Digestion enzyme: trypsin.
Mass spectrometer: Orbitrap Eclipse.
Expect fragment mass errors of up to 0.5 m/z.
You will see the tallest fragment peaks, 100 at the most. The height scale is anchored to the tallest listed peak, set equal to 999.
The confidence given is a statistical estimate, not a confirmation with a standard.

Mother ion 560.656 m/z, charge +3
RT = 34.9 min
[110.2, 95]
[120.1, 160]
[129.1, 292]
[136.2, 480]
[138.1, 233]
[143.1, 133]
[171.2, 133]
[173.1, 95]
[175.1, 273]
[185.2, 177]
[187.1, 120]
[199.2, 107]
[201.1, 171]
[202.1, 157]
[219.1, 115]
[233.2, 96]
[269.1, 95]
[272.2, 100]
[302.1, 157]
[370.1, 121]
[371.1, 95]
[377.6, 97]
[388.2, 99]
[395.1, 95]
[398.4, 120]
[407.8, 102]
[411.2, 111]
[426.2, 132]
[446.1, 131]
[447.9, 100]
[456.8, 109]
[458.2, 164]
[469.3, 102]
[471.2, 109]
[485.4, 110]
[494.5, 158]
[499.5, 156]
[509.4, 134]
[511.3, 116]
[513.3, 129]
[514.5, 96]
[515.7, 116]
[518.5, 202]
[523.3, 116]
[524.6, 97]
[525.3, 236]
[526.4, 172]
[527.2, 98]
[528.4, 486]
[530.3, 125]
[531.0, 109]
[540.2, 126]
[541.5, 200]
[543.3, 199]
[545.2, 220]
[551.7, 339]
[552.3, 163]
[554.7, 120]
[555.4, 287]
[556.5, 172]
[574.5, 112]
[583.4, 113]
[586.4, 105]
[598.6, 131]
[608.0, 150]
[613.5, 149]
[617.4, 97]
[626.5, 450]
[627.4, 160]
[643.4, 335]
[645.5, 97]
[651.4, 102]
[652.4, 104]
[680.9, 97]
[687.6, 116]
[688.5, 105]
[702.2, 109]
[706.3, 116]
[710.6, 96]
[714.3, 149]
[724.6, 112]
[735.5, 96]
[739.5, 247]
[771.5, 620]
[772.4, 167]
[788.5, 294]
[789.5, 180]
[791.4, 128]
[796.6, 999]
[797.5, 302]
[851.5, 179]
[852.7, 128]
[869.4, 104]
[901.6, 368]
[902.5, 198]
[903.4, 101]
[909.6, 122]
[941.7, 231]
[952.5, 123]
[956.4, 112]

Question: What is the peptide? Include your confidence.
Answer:
- RVLGEALGLGADGRPAK, probability 99%

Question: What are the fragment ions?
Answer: y5 (528.4); b5 (555.4); b6 (626.5); b6 isotope (627.4); y6 (643.4); b7 (739.5); y8 (771.5); y8 isotope (772.4); b8 (796.6); b8 isotope (797.5); b9 (909.6); y10 (941.7)

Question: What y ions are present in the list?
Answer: y5, y6, y8 and y10.